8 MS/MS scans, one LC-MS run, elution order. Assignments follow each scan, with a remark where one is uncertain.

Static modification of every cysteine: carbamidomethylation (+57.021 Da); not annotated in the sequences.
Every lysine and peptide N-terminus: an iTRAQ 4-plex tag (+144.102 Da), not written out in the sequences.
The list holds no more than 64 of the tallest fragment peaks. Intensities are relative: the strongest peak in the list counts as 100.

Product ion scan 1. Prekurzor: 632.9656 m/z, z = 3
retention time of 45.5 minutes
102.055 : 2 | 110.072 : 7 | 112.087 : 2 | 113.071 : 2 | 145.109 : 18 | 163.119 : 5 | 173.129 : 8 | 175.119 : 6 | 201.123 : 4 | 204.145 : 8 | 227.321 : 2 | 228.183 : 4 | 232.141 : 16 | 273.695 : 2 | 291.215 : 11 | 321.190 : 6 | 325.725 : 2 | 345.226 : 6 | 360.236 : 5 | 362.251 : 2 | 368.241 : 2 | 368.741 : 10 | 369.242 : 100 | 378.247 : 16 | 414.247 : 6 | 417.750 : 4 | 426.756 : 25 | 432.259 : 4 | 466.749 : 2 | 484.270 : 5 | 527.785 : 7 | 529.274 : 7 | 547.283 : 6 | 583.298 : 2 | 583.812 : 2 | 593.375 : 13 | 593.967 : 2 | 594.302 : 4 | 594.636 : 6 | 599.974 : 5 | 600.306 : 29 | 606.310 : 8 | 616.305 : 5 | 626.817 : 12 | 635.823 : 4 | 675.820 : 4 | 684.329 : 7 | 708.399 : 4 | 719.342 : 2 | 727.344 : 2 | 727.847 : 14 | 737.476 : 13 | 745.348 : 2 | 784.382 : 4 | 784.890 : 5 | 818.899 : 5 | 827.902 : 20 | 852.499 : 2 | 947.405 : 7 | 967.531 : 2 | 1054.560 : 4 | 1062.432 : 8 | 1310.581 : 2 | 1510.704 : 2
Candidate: SLSDS(ph)ESDDSKSK
Assignment confidence: near certain
Could also be: none in contention
Calculated mass: 1895.8727 Da
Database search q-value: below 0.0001
Protein: Chromobox protein homolog 3 (Cbx3, P23198)
Precursor neutral mass: 1895.875 Da
Fragment assignments: imm. E (102.055), intact tag (145.109), int(LS-28) (173.129), int(LS) (201.123), a1 (204.145), b1 (232.141), y1 (291.215), y3(2+) (325.725), b2 (345.226), y2-18 (360.236), y4(2+) (369.242), y2 (378.247), b3-18 (414.247), y5-18(2+) (417.750), y5(2+) (426.756), b3 (432.259), y6(2+) (484.270), y7(2+) (527.785), b4-18 (529.274), b4 (547.283), y8-18(2+) (583.298), precursor-98(3+) (600.306), b5-98 (616.305), y9-98(2+) (626.817), y10-98(2+) (684.329), y11-98(2+) (727.847), y4 (737.476), b6-98 (745.348), y12-98(2+) (784.382), y12-98(2+) iso1 (784.890), y5 (852.499), b8-98 (947.405), y6 (967.531), y7 (1054.560), b9-98 (1062.432)

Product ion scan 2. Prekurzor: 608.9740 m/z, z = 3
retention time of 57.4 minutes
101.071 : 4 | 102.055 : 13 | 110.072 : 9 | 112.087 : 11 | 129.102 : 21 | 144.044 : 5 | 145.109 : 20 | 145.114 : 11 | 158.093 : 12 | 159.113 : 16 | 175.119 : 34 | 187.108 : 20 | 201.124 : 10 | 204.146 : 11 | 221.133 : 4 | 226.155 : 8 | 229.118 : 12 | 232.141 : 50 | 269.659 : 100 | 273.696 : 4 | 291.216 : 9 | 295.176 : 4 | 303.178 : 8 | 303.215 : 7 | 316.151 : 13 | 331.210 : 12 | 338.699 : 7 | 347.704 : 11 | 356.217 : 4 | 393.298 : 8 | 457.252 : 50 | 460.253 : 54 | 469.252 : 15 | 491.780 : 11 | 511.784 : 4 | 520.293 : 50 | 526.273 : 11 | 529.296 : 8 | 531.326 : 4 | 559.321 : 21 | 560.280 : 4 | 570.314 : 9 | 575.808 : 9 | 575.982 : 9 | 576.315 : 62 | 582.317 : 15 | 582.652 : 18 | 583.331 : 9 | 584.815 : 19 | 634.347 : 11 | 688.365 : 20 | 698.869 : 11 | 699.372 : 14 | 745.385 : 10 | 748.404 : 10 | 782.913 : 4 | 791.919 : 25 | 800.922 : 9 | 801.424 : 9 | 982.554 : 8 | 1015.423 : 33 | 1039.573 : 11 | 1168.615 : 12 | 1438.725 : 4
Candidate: SVEVEGPSKS(ph)PQGR
Assignment confidence: very likely
Could also be: none in contention
Calculated mass: 1823.9022 Da
Protein: ORC ubiquitin ligase 1 (Obi1, Q8K2Y0)
Precursor neutral mass: 1823.900 Da
Fragment assignments: imm. Q (101.071), imm. E (102.055), imm. R-17 (112.087), intact tag (145.109), y1-17 (158.093), y1 (175.119), int(VE-28) (201.124), a1 (204.146), int(VE) (229.118), b1 (232.141), a2 (303.215), b2 (331.210), y4 (457.252), b3 (460.253), y8-98(2+) (491.780), y9-98(2+) (520.293), y5-98 (526.273), a4 (531.326), b4 (559.321), y9-18(2+) (560.280), precursor-98(3+) (576.315), y10-98(2+) (584.815), y11-98(2+) (634.347), b5 (688.365), y12-98(2+) (698.869), y12-98(2+) iso1 (699.372), b6 (745.385), b12-98(2+) (748.404), y8-98 (982.554), y9-98 (1039.573), y10-98 (1168.615)

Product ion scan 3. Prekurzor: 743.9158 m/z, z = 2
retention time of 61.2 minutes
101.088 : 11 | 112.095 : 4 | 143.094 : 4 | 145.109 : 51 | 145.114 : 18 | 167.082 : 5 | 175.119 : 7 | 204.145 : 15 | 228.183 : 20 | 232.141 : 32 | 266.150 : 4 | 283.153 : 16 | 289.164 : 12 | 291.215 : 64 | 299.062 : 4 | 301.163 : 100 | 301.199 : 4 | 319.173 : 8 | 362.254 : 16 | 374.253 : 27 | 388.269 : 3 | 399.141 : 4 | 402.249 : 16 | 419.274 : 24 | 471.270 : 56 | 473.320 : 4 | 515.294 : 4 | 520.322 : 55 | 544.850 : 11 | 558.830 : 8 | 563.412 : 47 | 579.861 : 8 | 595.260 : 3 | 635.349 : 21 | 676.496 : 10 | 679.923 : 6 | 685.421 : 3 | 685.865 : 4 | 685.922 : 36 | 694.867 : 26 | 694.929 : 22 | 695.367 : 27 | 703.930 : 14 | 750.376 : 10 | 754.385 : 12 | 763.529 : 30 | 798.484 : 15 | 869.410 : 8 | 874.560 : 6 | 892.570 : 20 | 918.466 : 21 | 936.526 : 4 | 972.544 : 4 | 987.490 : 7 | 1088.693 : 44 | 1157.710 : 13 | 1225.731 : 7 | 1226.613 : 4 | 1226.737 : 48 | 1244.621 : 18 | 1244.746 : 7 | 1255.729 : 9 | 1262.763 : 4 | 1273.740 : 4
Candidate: SS(ph)PVESLKK
Assignment confidence: near certain
Could also be: none in contention
Calculated mass: 1485.8169 Da
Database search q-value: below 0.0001
Protein: Eukaryotic translation initiation factor 4E transporter (Eif4enif1, Q9EST3)
Precursor neutral mass: 1485.817 Da
Fragment assignments: intact tag (145.109), a1 (204.145), b1 (232.141), y1 (291.215), b2-98 (301.163), b2 (399.141), int(SLK) (473.320), y7(2+) (544.850), y2 (563.412), b4 (595.260), y3 (676.496), precursor-98(2+) (694.929), y4 (763.529), int(PVESLK) (798.484), y5-18 (874.560), y5 (892.570), y7 (1088.693), y8-98 (1157.710)

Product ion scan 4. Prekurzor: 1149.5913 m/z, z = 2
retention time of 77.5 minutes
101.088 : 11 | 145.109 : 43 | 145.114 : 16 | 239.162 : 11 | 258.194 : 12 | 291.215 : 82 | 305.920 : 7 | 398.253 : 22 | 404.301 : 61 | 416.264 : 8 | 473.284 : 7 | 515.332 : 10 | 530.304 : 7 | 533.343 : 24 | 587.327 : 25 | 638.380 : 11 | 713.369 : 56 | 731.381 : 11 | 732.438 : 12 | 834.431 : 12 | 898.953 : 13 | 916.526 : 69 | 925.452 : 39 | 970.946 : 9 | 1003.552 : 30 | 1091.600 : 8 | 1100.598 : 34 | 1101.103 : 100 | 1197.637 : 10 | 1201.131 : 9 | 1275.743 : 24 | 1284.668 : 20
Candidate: LGTGGGGS(ph)PDKSPSAQELK
Assignment confidence: near certain
Could also be: none in contention
Calculated mass: 2297.1630 Da
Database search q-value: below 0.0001
Protein: E3 ubiquitin-protein ligase CHIP (Stub1, Q9WUD1)
Precursor neutral mass: 2297.168 Da
Fragment assignments: intact tag (145.109), b1 (258.194), y1 (291.215), b3-18 (398.253), y2 (404.301), b3 (416.264), b4 (473.284), y3-18 (515.332), b5 (530.304), y3 (533.343), b6 (587.327), y9(2+) (638.380), b8-98 (713.369), y5 (732.438), b16-98(2+) (834.431), b17-98(2+) (898.953), y7 (916.526), b10-98 (925.452), y8 (1003.552), precursor-98(2+) (1100.598), b11-98 (1197.637), y9 (1275.743), b12-98 (1284.668)

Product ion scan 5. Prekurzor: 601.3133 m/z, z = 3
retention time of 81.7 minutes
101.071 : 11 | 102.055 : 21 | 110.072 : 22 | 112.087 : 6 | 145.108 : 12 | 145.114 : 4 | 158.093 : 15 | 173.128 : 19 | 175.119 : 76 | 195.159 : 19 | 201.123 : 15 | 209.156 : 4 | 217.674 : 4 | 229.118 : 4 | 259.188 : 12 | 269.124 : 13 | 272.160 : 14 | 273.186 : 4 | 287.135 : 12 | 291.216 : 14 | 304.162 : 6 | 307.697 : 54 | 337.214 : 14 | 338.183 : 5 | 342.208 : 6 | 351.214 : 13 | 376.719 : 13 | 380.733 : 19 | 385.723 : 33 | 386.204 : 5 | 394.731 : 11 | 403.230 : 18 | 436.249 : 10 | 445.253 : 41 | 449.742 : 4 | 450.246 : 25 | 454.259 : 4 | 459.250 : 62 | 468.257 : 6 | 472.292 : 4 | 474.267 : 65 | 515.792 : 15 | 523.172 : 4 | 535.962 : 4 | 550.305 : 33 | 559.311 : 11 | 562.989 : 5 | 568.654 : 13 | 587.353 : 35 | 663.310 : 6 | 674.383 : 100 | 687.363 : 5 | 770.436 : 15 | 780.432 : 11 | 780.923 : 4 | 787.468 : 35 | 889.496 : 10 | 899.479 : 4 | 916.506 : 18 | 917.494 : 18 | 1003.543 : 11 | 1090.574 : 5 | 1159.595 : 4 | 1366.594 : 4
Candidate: KQS(ph)SSEISLAVER
Assignment confidence: near certain
Could also be: none in contention
Calculated mass: 1800.9226 Da
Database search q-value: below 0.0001
Protein: Protein PRRC2A (Prrc2a, Q7TSC1)
Precursor neutral mass: 1800.918 Da
Fragment assignments: imm. Q (101.071), imm. E (102.055), imm. R-17 (112.087), intact tag (145.108), y1-17 (158.093), int(IS-28) (173.128), y1 (175.119), int(IS) (201.123), b1(2+) (209.156), int(VE) (229.118), int(SLA) (272.160), b2(2+) (273.186), y2-17 (287.135), y2 (304.162), b3-98(2+) (307.697), b4-98(2+) (351.214), y7-17(2+) (385.723), y3-17 (386.204), b5-98(2+) (394.731), y3 (403.230), y8-17(2+) (450.246), b6-98(2+) (459.250), y4 (474.267), b7-98(2+) (515.792), b8-98(2+) (559.311), precursor-98(3+) (568.654), y5 (587.353), y6 (674.383), y7-17 (770.436), y7 (787.468), y8-17 (899.479), y8 (916.506), b6-98 (917.494), y9 (1003.543), y10 (1090.574), y11-98 (1159.595)

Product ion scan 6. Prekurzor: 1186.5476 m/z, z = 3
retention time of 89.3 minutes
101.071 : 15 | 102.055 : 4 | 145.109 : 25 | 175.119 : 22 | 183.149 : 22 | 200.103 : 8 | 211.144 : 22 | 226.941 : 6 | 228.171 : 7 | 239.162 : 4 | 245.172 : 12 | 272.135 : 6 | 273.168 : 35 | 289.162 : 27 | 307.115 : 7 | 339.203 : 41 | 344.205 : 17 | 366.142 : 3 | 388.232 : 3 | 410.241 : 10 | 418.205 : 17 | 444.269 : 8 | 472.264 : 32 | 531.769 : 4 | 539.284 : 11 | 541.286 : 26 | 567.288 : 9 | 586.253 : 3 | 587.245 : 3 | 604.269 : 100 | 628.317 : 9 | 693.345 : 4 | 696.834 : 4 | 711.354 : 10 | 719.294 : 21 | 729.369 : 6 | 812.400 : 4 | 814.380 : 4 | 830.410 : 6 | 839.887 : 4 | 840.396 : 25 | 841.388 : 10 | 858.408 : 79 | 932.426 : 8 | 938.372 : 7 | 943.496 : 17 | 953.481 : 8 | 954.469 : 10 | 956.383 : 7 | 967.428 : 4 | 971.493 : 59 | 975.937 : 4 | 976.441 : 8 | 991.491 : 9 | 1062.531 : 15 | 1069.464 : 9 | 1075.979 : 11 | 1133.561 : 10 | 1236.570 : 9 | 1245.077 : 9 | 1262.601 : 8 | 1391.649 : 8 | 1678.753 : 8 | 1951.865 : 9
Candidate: QAQS(ph)STEIPLQAESGQGTEEEAAKDGEENR
Assignment confidence: likely
Could also be: QAQSS(ph)TEIPLQAESGQGTEEEAAKDGEENR (long shot)
Protein: A-kinase anchor protein 12 (Akap12, Q9WTQ5)
Precursor neutral mass: 3556.621 Da
Fragment assignments under the best match: imm. Q (101.071), imm. E (102.055), intact tag (145.109), y1 (175.119), int(IP-28) (183.149), int(AQ) (200.103), int(IP) (211.144), a1 (245.172), y2-17 (272.135), b1 (273.168), y2 (289.162), int(PLQ) (339.203), b2 (344.205), int(KD) (388.232), int(PLQA) (410.241), y3 (418.205), a3 (444.269), b3 (472.264), y8(2+) (531.769), int(PLQAE) (539.284), b4-98 (541.286), y9(2+) (567.288), y5-18 (586.253), y5-17 (587.245), y5 (604.269), b5-98 (628.317), y6 (719.294), b6-98 (729.369), y14(2+) (839.887), b7-98 (858.408), y16(2+) (932.426), b7-18 (938.372), b7 (956.383), y17-17(2+) (967.428), b8-98 (971.493), y17(2+) (975.937), y17(2+) iso1 (976.441), y7 (991.491), y8 (1062.531), b8 (1069.464), y19(2+) (1075.979), y9 (1133.561), y22-17(2+) (1236.570), y22(2+) (1245.077), y10 (1262.601), y11 (1391.649), y14 (1678.753)

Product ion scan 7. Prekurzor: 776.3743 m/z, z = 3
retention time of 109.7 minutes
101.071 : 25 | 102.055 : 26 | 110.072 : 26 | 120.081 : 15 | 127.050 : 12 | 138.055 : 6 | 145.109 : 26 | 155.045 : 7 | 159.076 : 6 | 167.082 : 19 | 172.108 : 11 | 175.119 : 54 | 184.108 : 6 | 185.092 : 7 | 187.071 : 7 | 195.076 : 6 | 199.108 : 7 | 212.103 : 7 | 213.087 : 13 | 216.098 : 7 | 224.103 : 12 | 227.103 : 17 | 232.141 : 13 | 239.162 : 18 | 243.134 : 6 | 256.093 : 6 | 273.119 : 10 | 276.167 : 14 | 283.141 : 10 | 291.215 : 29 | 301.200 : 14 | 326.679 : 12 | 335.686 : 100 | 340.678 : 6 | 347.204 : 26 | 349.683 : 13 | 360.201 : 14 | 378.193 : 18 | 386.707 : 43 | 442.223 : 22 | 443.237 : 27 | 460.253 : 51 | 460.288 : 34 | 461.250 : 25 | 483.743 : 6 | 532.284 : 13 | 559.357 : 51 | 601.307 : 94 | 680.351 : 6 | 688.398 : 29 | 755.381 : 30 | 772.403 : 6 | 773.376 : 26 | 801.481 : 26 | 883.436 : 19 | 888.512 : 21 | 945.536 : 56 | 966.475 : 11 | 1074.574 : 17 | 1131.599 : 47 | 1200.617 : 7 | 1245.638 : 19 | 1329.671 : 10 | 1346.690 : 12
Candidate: SQTAS(ph)PGQTNGEGSLEVLATR
Assignment confidence: near certain
Could also be: none in contention
Calculated mass: 2326.0924 Da
Protein: PDZ and LIM domain protein 2 (Pdlim2, Q8R1G6)
Precursor neutral mass: 2326.101 Da
Fragment assignments: imm. Q (101.071), imm. E (102.055), intact tag (145.109), int(GE-28) (159.076), y1 (175.119), int(GE) (187.071), int(TN) (216.098), b1 (232.141), int(LE) (243.134), int(TNG) (273.119), y2 (276.167), int(PGQ) (283.141), y3 (347.204), b2 (360.201), b3-18 (443.237), y4 (460.288), b3 (461.250), b4 (532.284), y5 (559.357), b5-98 (601.307), y6 (688.398), b7-98 (755.381), y7 (801.481), b8-98 (883.436), y8 (888.512), y9 (945.536), y10 (1074.574), y11 (1131.599), y12 (1245.638), y13-17 (1329.671), y13 (1346.690)

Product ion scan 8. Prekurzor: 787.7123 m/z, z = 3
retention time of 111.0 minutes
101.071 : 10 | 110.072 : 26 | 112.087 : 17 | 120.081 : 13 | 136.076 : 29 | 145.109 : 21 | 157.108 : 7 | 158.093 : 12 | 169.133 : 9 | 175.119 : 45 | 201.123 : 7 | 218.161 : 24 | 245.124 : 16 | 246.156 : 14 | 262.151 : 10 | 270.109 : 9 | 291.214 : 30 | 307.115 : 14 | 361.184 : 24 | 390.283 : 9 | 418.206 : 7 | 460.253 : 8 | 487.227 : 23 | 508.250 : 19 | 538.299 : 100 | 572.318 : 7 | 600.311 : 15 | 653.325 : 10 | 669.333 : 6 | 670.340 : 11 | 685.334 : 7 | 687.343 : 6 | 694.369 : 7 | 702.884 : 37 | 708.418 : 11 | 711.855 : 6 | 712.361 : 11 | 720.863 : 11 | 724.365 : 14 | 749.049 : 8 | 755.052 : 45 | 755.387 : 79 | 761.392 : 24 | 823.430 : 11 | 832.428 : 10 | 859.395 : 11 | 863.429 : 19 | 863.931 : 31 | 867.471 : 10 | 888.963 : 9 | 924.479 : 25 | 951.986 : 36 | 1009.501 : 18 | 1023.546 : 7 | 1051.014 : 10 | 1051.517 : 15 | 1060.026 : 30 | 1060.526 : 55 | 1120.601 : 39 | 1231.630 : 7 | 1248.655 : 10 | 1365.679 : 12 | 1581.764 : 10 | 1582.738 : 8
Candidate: TDGS(ph)ISGDRQPVTVADYISR
Assignment confidence: near certain
Could also be: none in contention
Calculated mass: 2360.1131 Da
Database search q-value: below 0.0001
Protein: RNA-binding protein FXR2 (Fxr2, Q9WVR4)
Precursor neutral mass: 2360.115 Da
Fragment assignments: imm. Q (101.071), imm. R-17 (112.087), imm. Y (136.076), intact tag (145.109), y1-18 (157.108), y1-17 (158.093), y1 (175.119), int(IS) (201.123), a1 (218.161), y2-17 (245.124), b1 (246.156), y2 (262.151), b2 (361.184), b3 (418.206), b4-98 (487.227), b9-98(2+) (508.250), y4 (538.299), b5-98 (600.311), y5 (653.325), b12-98(2+) (670.340), b6-98 (687.343), y12-17(2+) (694.369), y12(2+) (702.884), b13-98(2+) (720.863), y6 (724.365), precursor-98(3+) (755.052), precursor-98(3+) iso1 (755.387), y7 (823.430), y15(2+) (832.428), b8-98 (859.395), b16-98(2+) (863.429), b16-98(2+) iso1 (863.931), y16(2+) (888.963), y8 (924.479), y18-98(2+) (951.986), y19-98(2+) (1009.501), y9 (1023.546), y10 (1120.601), y11-17 (1231.630), y11 (1248.655)

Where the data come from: This one is from Mus musculus. Sample conditions: material: primary astrocytes; extract: singly phosphorylated peptides; fraction: 2. Proteolytic enzyme: trypsin. The experiment used Q Exactive as its mass spectrometer.